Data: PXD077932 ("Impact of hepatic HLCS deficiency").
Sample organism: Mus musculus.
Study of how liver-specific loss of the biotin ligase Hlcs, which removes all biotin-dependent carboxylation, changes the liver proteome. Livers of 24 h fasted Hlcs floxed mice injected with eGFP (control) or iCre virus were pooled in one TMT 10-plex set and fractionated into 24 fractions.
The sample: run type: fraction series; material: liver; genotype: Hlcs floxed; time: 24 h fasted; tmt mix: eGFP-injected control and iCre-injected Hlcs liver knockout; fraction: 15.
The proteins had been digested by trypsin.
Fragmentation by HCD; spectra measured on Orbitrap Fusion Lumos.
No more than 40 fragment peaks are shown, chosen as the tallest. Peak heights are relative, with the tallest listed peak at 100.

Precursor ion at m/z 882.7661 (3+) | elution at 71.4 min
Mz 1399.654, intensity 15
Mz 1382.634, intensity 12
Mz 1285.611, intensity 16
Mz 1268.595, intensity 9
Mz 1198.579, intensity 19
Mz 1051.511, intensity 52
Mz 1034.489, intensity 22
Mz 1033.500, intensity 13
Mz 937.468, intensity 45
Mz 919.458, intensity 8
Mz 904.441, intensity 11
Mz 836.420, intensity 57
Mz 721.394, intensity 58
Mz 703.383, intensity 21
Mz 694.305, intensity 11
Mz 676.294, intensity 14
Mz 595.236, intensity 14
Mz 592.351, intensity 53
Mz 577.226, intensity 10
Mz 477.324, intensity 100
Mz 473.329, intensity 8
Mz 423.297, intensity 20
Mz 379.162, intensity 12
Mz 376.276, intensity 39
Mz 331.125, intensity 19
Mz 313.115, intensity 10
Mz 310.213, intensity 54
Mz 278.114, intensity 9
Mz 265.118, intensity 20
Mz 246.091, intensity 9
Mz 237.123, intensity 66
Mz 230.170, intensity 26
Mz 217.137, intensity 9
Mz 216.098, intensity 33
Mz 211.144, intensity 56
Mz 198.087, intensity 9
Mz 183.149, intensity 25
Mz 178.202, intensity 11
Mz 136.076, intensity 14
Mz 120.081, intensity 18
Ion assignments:
376.276  y1
477.324  y2
592.351  y3
721.394  y4
836.420  y5
937.468  y6
1051.511  y7
1198.579  y8
1285.611  y9
1399.654  y10
265.118  b2
379.162  b3
595.236  b5
694.305  b6
904.441  b8
703.383  y4-H2O
919.458  y6-H2O
1033.500  y7-H2O
1034.489  y7-NH3
1268.595  y9-NH3
1382.634  y10-NH3
577.226  b5-H2O
676.294  b6-H2O
237.123  a2
183.149  internal PL-CO
198.087  internal NT-H2O
211.144  internal PL
216.098  internal NT
246.091  internal MN
278.114  internal YN
310.213  internal VPL
313.115  internal NTD-H2O
331.125  internal NTD
423.297  internal PLVL
120.081  immonium F
136.076  immonium Y
230.170  cleaved tag
Suggested sequence: TYNTDVPLVLMNSFNTDEDTK(+229.16)
Estimated probability: 99%
Runners-up: none found
Mods: a TMT 6/10/11-plex tag on K21; Formula: C112[13C]4H181N26[15N]O41S; Calculated mass: 2645.2734 Da; Mass error: +1.2 ppm; Share of listed intensity explained: 97%; Bond coverage: 15 of 20; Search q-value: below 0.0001; Protein match: UTP--glucose-1-phosphate uridylyltransferase (Ugp2, Q91ZJ5); Residues: 152-172; Species: Mus musculus; Neutral mass: 2645.276 Da